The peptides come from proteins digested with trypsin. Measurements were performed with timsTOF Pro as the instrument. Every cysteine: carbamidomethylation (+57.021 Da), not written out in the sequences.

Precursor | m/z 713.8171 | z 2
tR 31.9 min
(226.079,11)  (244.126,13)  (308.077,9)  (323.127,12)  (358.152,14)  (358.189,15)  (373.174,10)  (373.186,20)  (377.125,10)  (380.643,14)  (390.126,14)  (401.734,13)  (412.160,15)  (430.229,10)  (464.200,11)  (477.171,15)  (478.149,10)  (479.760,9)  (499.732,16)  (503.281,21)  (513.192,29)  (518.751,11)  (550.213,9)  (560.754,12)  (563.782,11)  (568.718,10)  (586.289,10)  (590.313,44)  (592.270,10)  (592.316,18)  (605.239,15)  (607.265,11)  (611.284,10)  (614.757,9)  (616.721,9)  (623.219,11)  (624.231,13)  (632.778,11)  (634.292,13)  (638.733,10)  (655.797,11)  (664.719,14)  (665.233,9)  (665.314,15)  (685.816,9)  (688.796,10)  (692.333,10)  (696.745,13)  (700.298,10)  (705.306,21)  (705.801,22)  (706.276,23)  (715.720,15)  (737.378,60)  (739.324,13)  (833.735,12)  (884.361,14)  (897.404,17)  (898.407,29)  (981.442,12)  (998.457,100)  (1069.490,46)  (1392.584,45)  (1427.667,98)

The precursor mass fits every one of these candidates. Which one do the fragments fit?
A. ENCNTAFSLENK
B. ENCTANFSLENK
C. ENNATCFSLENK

Option C: ENNATCFSLENK. Match counts for b and y ions: 4 for A, 4 for B and 8 for C.

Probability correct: 99%
Assigned peaks:
  226.079 b2-H2O
  244.126 y2-NH3
  373.174 y3-NH3
  499.732 y8²⁺
  503.281 y4
  513.192 b5-NH3
  590.313 y5
  592.270 y10²⁺
  705.306 precursor-NH3²⁺
  705.801 precursor-NH3²⁺ 13C
  737.378 y6
  897.404 y7
  981.442 y8-NH3
  998.457 y8
  1069.490 y9